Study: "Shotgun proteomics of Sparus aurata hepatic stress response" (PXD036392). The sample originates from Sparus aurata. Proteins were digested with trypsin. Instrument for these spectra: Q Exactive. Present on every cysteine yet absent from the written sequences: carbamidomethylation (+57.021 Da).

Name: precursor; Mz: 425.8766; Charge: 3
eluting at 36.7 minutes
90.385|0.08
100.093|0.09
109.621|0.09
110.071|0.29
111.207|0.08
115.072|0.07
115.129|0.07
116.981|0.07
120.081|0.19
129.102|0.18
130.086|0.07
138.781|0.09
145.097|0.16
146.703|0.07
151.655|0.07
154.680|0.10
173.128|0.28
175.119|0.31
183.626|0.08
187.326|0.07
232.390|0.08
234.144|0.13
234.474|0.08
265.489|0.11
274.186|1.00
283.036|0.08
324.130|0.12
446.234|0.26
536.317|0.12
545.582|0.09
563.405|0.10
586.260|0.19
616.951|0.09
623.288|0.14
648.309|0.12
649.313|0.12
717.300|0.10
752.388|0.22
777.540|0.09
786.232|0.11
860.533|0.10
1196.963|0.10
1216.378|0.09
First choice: VYHGEMIGDVR
Posterior probability: 0.99
PTMs: none | Elemental formula: C55H86N16O17S | Calculated monoisotopic mass: 1274.6078 Da | Mass error: +0.2 ppm | Matched intensity: 37% | Cleavages seen: 5 of 10 | Protein's organism: Sparus aurata | Measured neutral mass: 1274.608 Da | Order not fixed by the main ion series: V1-E5, G8-D9
Peak labels:
90.385|0.08 <none>
100.093|0.09 <none>
109.621|0.09 <none>
110.071|0.29 <immonium H>
111.207|0.08 <none>
115.072|0.07 <none>
115.129|0.07 <none>
116.981|0.07 <none>
120.081|0.19 <none>
129.102|0.18 <none>
130.086|0.07 <none>
138.781|0.09 <none>
145.097|0.16 <none>
146.703|0.07 <none>
151.655|0.07 <none>
154.680|0.10 <none>
173.128|0.28 <none>
175.119|0.31 <y_1+>
183.626|0.08 <none>
187.326|0.07 <none>
232.390|0.08 <none>
234.144|0.13 <none>
234.474|0.08 <none>
265.489|0.11 <none>
274.186|1.00 <y_2+>
283.036|0.08 <none>
324.130|0.12 <internal-HGE>
446.234|0.26 <y_4+>
536.317|0.12 <none>
545.582|0.09 <none>
563.405|0.10 <none>
586.260|0.19 <b_5+>
616.951|0.09 <none>
623.288|0.14 <none>
648.309|0.12 <none>
649.313|0.12 <none>
717.300|0.10 <b_6+>
752.388|0.22 <none>
777.540|0.09 <none>
786.232|0.11 <none>
860.533|0.10 <none>
1196.963|0.10 <none>
1216.378|0.09 <none>